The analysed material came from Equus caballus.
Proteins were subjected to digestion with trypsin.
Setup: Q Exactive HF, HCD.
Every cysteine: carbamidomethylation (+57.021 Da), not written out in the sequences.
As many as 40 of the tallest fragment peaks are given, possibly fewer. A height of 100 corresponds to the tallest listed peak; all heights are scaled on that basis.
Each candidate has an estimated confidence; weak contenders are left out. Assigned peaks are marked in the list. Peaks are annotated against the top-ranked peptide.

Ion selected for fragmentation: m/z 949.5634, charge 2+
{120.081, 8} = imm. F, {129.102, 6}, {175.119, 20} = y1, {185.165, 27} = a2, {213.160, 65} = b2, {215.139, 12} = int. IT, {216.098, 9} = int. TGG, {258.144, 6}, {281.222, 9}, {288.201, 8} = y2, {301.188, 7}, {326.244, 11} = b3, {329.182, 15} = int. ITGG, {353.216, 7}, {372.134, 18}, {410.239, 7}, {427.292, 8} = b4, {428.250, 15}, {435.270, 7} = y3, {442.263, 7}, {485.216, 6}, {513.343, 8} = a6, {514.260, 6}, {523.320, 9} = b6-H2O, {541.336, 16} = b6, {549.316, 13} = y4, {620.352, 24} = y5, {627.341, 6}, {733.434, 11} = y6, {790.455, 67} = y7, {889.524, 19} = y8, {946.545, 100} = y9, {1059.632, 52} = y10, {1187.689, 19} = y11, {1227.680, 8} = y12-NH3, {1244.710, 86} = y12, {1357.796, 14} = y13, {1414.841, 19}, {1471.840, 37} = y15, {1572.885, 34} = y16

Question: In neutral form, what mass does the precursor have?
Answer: It is 1897.112 Da, since (m/z − 1.00728) × 2 gives that value.

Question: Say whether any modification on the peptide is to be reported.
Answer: No, there is none to report.

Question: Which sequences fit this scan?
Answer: VLITGGLGQLGVGLANFLR
Reliability: secure
Runners-up: -

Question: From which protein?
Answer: L-threonine 3-dehydrogenase, mitochondrial (TDH, A0A9L0R4A6), residues 58 to 76.

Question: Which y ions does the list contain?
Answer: y1, y2, y3, y4, y5, y6, y7, y8, y9, y10, y11, y12, y13, y15 and y16.

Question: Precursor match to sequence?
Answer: The computed m/z is 949.5647; the error is therefore -1.4 ppm.

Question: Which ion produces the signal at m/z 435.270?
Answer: m/z 435.270 represents y3, namely the last 3 residues (FLR), charge 1+.